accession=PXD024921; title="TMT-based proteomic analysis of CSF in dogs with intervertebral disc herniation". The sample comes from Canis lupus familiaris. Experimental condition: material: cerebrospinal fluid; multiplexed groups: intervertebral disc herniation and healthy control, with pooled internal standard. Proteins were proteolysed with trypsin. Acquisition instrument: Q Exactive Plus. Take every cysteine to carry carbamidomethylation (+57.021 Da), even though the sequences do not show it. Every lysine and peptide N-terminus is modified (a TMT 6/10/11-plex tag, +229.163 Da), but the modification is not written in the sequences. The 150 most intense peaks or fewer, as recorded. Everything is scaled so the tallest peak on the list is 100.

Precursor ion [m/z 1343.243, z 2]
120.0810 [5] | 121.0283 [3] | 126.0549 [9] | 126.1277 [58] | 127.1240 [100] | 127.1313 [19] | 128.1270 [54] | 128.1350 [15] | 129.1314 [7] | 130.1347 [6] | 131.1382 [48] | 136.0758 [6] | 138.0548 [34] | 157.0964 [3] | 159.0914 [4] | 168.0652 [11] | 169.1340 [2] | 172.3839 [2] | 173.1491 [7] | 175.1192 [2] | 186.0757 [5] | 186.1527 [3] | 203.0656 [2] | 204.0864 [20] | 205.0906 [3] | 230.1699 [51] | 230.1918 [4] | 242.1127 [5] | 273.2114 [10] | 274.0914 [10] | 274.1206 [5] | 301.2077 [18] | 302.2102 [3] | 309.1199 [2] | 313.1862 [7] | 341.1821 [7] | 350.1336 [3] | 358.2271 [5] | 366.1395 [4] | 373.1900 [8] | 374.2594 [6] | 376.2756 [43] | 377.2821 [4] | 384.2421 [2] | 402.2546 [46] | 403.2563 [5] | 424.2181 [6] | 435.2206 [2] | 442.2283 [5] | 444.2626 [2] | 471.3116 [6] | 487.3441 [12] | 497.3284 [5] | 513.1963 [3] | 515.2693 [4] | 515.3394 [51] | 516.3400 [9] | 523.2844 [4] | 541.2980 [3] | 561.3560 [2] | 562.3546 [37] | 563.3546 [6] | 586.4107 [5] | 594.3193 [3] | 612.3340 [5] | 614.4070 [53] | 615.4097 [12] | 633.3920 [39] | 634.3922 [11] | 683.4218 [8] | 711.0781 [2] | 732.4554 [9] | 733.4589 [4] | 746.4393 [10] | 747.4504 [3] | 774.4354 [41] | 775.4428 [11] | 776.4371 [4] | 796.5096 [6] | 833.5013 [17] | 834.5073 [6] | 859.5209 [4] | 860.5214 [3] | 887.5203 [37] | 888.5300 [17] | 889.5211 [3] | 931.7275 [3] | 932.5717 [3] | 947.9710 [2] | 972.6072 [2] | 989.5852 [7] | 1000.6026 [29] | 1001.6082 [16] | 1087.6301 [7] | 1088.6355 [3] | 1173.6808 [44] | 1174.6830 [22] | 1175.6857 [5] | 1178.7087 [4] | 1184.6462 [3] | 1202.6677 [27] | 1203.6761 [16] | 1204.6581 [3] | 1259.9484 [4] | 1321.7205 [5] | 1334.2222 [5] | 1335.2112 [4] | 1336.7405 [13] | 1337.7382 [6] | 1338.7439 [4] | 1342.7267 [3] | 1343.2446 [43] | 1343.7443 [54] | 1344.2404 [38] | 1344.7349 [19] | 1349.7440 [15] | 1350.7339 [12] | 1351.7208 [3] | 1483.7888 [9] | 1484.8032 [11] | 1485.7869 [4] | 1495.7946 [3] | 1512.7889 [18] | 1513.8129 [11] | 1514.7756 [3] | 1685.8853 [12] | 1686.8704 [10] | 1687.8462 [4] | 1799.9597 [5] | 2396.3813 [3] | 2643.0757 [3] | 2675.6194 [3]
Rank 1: ATLVCLISDFYPSGVTVAWK, probability 99%
Modified residues: only the fixed ones | Molecular formula: C120[13C]8H199N25[15N]2O33S | Share of listed intensity explained: 83% | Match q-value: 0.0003 | Order not fixed by the main ion series: P12-S13
Assignments: 376.2756 y1, 562.3546 y2, 633.3920 y3, 732.4554 y4, 833.5013 y5, 932.5717 y6, 989.5852 y7, 1173.6808 y9, 1336.7405 y10, 1483.7888 y11, 1685.8853 y13, 301.2077 b1, 402.2546 b2, 515.3394 b3, 614.4070 b4, 774.4354 b5, 887.5203 b6, 1000.6026 b7, 1087.6301 b8, 1202.6677 b9, 1349.7440 b10, 1512.7889 b11, 384.2421 b2-H2O, 497.3284 b3-H2O, 1184.6462 b9-H2O, 273.2114 a1, 374.2594 a2, 487.3441 a3, 586.4107 a4, 746.4393 a5, 859.5209 a6, 972.6072 a7, 1484.8032 a11, 1334.2222 precursor-H2O++, 1343.2446 precursor++, 157.0964 int GV, 203.0656 int SD, 242.1127 int PSG, 274.1206 int CL, 341.1821 int PSGV, 350.1336 int SDF, 373.1900 int LVC, 442.2283 int PSGVT, 513.1963 int SDFY, 541.2980 int PSGVTV, 120.0810 immonium F, 136.0758 immonium Y, 159.0914 immonium W, 230.1699 cleaved tag, 126.1277 reporter ion, 127.1240 reporter ion, 127.1313 reporter ion, 128.1270 reporter ion, 128.1350 reporter ion, 129.1314 reporter ion, 130.1347 reporter ion, 131.1382 reporter ion, 302.2102 b1 13C, 377.2821 y1 13C, 403.2563 b2 13C, 516.3400 b3 13C, 563.3546 y2 13C, 615.4097 b4 13C, 634.3922 y3 13C, 733.4589 y4 13C, 775.4428 b5 13C, 834.5073 y5 13C, 860.5214 a6 13C, 888.5300 b6 13C, 1001.6082 b7 13C, 1088.6355 b8 13C, 1174.6830 y9 13C, 1175.6857 y9 13C2, 1203.6761 b9 13C, 1337.7382 y10 13C, 1338.7439 y10 13C2, 1343.7443 precursor++ 13C, 1344.2404 precursor++ 13C2, 1344.7349 precursor++ 13C3